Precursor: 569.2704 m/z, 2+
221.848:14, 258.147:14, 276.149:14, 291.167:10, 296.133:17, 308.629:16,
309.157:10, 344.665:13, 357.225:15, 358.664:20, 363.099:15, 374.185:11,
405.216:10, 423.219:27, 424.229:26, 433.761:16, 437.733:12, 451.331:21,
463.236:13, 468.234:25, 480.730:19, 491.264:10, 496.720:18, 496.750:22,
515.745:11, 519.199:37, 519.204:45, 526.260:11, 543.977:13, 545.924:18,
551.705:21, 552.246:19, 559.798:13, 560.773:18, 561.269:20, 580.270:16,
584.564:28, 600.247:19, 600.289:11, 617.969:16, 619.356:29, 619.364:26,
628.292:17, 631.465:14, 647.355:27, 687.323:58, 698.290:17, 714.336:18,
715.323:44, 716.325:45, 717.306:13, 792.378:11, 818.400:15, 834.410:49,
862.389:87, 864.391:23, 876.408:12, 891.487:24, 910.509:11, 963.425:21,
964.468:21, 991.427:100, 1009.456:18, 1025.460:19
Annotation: 423.219 y3; 619.356 y5; 363.099 b3; 519.199 b4; 308.629 b5++; 715.323 b6; 862.389 b7; 991.427 b8; 258.147 y2-H2O; 405.216 y3-H2O; 698.290 b6-NH3; 687.323 a6
Sequences that fit:
1) SC[Carbamidomethyl]DRPVFEK: very high, 98%
PTMs: carbamidomethylation on C2
Chemical formula: C48H76N14O16S
Theoretical neutral mass: 1136.5284 Da
Precursor mass error: -1.9 ppm
Intensity explained: 32%
Backbone bonds with an ion: 6 of 8
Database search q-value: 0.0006
Stretches of unproven order: S1-D3

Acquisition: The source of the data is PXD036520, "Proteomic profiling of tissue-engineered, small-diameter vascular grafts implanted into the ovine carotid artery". Sample source (organism): Ovis aries. The enzyme used for digestion was trypsin. What were the spectra measured on? timsTOF Pro.